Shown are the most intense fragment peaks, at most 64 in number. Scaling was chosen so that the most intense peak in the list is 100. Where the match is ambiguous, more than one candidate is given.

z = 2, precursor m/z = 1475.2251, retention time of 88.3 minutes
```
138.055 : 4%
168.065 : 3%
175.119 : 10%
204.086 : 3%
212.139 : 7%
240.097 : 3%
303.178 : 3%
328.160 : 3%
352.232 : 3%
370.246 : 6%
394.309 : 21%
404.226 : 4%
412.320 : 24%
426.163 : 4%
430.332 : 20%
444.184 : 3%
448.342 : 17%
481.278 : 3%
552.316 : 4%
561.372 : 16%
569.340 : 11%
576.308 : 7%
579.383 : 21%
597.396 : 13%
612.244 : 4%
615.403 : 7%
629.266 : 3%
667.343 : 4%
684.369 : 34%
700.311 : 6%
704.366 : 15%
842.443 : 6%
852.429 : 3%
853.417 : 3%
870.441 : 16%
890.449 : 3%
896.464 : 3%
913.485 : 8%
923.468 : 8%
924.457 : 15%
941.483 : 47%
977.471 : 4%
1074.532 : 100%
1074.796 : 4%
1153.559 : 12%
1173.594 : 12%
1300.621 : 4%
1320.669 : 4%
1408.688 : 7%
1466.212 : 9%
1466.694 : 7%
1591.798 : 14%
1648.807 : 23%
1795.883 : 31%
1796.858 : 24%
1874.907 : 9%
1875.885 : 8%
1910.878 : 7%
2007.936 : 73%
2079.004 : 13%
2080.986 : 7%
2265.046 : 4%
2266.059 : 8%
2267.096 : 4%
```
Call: KLQQADWAPDFGPSSFVPSWGATATGAR with an M+1 precursor, 90%
Mods: none | Matched intensity: 69% | Measured neutral mass: 2948.436 Da (M+1 peak) | Stretches of unproven order: K1-Q3, Q4-A5, P13-S15, G21-A22, T23-A24, G26-A27
Peaks accounted for:
1074.532: y11
2007.936: y20
941.483: b8
684.369: b6
1795.883: y18
1648.807: y17
870.441: b7
924.457: b8-NH3
704.366: y8
1591.798: y16
2079.004: y21
1173.594: y12
1153.559: b10
569.340: b5
175.119: y1
1466.212: precursor-NH3^2
1874.907: b17
923.468: b8-H2O
913.485: a8
2266.059: y22+i
576.308: y6
1910.878: y19
370.246: b3
1320.669: y13
2265.046: y22
667.343: b6-NH3
1300.621: b11
552.316: b5-NH3
977.471: y10
404.226: y4
352.232: b3-H2O
852.429: b7-H2O
890.449: y9
853.417: b7-NH3
303.178: y3
444.184: int(ADWA)
328.160: int(QQA)
481.278: b4-NH3

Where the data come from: Source organism: Homo sapiens. Sample conditions: material: liver tissue; method: LC-MS/MS, Q Exactive HF. The protease here was trypsin. Fragmentation used: HCD.